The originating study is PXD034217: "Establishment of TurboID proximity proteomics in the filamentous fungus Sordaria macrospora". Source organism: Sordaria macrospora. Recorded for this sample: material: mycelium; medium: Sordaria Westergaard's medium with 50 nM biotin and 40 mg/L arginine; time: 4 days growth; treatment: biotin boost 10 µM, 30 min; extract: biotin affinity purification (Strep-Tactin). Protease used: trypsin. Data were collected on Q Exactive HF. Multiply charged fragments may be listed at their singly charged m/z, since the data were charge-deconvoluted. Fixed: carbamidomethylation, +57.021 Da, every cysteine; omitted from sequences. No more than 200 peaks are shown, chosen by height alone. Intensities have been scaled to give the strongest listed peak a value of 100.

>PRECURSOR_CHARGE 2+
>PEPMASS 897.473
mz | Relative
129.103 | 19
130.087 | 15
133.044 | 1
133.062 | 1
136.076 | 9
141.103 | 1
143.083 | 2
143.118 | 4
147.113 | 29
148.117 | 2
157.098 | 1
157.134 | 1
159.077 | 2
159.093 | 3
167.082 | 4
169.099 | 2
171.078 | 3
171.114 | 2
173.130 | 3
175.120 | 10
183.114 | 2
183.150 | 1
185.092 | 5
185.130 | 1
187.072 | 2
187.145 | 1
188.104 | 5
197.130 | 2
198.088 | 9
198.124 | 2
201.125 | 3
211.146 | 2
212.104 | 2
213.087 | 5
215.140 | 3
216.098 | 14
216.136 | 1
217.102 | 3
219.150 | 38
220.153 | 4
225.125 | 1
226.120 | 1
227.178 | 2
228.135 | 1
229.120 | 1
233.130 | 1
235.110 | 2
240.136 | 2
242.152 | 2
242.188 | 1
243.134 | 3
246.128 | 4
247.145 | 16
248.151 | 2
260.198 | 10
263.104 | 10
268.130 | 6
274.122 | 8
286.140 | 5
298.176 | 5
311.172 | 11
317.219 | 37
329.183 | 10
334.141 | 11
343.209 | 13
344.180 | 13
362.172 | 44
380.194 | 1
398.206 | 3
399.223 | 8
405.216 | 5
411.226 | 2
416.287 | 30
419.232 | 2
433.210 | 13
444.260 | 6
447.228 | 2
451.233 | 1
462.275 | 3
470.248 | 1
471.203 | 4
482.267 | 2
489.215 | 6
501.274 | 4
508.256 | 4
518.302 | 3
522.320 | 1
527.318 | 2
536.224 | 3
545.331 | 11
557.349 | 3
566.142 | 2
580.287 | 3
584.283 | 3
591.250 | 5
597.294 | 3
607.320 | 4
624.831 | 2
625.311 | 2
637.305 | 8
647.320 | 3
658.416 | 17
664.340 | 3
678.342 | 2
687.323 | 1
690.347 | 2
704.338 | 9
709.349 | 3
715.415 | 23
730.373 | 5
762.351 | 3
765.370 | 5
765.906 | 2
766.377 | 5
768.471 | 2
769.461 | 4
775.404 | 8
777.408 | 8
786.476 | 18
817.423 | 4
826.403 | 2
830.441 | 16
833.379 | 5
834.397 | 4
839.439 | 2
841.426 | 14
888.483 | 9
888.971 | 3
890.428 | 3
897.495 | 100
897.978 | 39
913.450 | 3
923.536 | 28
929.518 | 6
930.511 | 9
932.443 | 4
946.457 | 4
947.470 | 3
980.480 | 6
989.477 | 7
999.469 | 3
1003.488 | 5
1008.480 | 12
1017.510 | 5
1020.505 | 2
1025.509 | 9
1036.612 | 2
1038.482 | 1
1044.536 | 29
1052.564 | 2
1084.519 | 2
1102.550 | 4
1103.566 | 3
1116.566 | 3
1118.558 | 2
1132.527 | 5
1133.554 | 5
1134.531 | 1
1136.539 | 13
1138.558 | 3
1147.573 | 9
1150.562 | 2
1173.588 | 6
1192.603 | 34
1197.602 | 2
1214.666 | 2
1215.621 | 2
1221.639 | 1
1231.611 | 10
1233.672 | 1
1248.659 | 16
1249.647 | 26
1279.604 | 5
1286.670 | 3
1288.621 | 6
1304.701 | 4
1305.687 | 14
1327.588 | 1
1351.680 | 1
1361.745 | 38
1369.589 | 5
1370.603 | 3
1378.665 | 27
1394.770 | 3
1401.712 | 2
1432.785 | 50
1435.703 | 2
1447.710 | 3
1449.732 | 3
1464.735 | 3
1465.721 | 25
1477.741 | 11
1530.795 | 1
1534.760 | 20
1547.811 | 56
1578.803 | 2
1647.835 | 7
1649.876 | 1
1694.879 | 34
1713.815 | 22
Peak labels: 147.113 (y1 +K), 260.198 (y2 +I), 317.219 (y3 +G), 416.287 (y4 +V), 545.331 (y5 +E), 658.416 (y6 +L), 786.476 (y7 +Q), 923.536 (y8 +H), 462.275 (y8^2), 1036.612 (y9 +I), 1248.659 (y11 +N(-nh3)D), 624.831 (y11^2), 1361.745 (y12 +L), 1432.785 (y13 +A), 1547.811 (y14 +D), 1694.879 (y15 +F), 247.145 (b2 +VF), 362.172 (b3 +D), 433.210 (b4 +A), 1008.480 (b9), 1136.539 (b10 +Q), 625.311 (b11^2 +L), 1378.665 (b12 +E), 1477.741 (b13 +V), 1534.760 (b14 +G), 1647.835 (b15 +I), 129.103 (y1-H2O), 130.087 (y1-NH3), 242.188 (y2-H2O), 527.318 (y5-H2O), 768.471 (y7-H2O), 1530.795 (y14-NH3), 1231.611 (b11-H2O), 730.373 (b13-H2O^2), 219.150 (a2), 405.216 (a4), 980.480 (a9), 1449.732 (a13), 888.971 (prec-NH3^2), 143.118 (int(GI-CO)), 157.098 (int(VG)), 157.134 (int(AL-CO)), 159.077 (int(DA-CO)), 171.114 (int(GI)), 185.130 (int(AL)), 187.072 (int(DA)), 201.125 (int(DI-CO)), 215.140 (int(LE-CO)), 225.125 (int(LE-H2O)), 229.120 (int(DI)), 235.110 (int(FD-CO)), 242.152 (int(QL)), 243.134 (int(LE)), 263.104 (int(FD)), 268.130 (int(EVG-H2O)), 286.140 (int(EVG)), 334.141 (int(FDA)), 399.223 (int(LEVG)), 447.228 (int(FDAL)), 508.256 (int(HQLE)), 148.117 (y1 13C), 220.153 (a2 13C), 248.151 (b2 13C)
Putative peptide: VFDALN(-nh3)DIHQLEVGIK, probability 0.70; or something else, probability 0.30
Measured neutral mass: 1792.931 Da